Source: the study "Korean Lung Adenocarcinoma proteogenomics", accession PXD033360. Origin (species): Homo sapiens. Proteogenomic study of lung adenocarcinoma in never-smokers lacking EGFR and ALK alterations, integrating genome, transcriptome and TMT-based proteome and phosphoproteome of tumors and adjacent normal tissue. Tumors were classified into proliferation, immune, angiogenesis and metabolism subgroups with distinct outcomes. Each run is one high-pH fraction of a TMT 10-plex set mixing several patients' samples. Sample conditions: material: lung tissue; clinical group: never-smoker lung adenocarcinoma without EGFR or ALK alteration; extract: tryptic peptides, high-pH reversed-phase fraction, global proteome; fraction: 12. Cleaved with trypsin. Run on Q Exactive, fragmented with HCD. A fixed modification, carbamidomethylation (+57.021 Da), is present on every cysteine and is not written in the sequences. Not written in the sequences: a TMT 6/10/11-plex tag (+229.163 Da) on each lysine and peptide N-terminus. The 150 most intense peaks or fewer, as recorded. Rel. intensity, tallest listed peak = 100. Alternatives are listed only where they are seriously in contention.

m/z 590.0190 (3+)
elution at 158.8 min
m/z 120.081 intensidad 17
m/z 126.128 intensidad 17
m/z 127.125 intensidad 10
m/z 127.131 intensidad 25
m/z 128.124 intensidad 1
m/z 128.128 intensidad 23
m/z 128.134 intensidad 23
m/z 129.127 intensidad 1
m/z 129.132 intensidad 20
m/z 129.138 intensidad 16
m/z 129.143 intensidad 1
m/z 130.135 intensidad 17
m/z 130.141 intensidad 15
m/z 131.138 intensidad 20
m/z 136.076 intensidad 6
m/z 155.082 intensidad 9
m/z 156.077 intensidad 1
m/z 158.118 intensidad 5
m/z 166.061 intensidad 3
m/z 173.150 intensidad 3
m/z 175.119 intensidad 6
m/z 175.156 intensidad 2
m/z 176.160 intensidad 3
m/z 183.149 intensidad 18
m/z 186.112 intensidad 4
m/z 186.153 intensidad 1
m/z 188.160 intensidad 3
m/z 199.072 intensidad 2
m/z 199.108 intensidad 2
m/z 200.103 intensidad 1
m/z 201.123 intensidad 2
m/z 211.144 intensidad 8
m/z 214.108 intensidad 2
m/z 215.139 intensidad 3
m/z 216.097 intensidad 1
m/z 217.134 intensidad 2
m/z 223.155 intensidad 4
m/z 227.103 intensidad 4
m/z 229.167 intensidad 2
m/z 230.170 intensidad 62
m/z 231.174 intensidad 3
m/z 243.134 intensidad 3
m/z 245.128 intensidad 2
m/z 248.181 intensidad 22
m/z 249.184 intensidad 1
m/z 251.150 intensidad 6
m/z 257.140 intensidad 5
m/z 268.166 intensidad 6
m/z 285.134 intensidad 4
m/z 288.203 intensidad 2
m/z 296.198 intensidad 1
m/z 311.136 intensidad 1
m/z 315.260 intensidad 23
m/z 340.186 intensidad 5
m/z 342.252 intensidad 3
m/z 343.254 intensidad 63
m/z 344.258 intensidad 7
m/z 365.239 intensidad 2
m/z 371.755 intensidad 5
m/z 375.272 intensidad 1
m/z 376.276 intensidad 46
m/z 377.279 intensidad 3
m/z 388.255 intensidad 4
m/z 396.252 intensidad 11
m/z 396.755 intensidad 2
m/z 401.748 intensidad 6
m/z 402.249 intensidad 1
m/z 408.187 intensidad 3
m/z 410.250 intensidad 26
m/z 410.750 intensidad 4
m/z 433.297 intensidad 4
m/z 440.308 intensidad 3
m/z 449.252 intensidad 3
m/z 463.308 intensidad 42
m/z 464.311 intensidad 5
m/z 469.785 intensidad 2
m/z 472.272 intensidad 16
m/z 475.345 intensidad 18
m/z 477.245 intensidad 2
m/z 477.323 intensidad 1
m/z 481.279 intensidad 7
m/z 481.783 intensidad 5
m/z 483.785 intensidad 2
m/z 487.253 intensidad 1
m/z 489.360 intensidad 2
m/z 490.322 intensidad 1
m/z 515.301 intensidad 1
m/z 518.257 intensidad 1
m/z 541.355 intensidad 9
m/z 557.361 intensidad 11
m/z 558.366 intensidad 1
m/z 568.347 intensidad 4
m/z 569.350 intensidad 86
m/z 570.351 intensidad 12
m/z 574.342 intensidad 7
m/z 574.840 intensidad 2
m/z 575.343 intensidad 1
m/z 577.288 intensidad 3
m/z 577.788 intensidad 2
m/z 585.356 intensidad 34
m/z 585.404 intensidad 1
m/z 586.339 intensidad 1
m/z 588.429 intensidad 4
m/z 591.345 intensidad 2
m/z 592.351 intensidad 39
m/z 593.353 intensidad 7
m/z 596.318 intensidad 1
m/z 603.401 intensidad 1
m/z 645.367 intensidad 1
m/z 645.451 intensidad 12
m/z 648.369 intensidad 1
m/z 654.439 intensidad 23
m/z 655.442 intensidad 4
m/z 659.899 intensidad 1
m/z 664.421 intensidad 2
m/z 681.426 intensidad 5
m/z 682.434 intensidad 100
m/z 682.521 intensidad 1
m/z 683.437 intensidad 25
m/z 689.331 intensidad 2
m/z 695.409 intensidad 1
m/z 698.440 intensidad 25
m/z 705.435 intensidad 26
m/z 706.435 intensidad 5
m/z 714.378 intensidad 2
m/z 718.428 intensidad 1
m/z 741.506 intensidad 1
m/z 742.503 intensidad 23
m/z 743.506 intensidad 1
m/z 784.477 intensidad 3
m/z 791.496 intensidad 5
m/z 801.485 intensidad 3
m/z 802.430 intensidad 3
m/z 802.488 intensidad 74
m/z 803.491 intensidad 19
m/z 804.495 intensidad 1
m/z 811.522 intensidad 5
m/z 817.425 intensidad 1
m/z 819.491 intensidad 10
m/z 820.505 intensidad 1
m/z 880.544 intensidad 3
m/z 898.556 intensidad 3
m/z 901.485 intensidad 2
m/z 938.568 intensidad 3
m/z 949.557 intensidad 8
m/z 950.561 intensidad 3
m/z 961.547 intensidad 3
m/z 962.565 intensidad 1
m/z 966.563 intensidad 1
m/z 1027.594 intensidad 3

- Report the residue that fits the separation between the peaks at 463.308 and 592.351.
  The residue matching the gap of 129.043 is glutamate (E), residue mass 129.043.

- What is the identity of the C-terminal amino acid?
  Lysine (K).

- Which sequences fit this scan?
  * IPEIHFPLESK [high, 99%]

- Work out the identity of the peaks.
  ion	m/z
imm. F	120.081
reporter	126.128
reporter	127.125
reporter	127.131
reporter	128.124
reporter	128.128
reporter	128.134
reporter	129.127
reporter	129.132
reporter	129.138
reporter	129.143
reporter	130.135
reporter	130.141
reporter	131.138
internal PL-CO	183.149
internal PE-CO	199.108
internal PL	211.144
internal EI-CO	215.139
internal FP-CO	217.134
y2-H2O^2	223.155
internal PE	227.103
tag ion	230.170
tag ion M+1	231.174
internal EI	243.134
internal FP	245.128
internal IH	251.150
internal HF-CO	257.140
internal HF	285.134
a1	315.260
internal PEI	340.186
b1	343.254
b1 M+1	344.258
y1	376.276
y1 M+1	377.279
y5^2	401.748
y5^2 M+1	402.249
b5^2	410.250
b5^2 M+1	410.750
b2	440.308
y2	463.308
y2 M+1	464.311
internal PEIH	477.245
b6^2	483.785
internal FPLE	487.253
a3	541.355
b3	569.350
b3 M+1	570.351
y3-H2O	574.342
y3-H2O M+1	575.343
y3	592.351
y3 M+1	593.353
a4	654.439
a4 M+1	655.442
b4-H2O	664.421
b4	682.434
b4 M+1	683.437
y4	705.435
y4 M+1	706.435
y5-H2O	784.477
a5	791.496
b5-H2O	801.485
y5	802.488
y5 M+1	803.491
y5 M+2	804.495
b5	819.491
a6	938.568
y6	949.557
y6 M+1	950.561
b6	966.563

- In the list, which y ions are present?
  y1, y2, y3, y4, y5 and y6.

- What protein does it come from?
  DENN domain-containing protein 3 (DENND3, A2RUS2), residues 518 to 528.

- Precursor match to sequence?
  theoretical_mz=590.0185; error=+0.9 ppm.

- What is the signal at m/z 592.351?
  m/z 592.351 is due to y3, that is, the last 3 residues (ESK), charge 1+.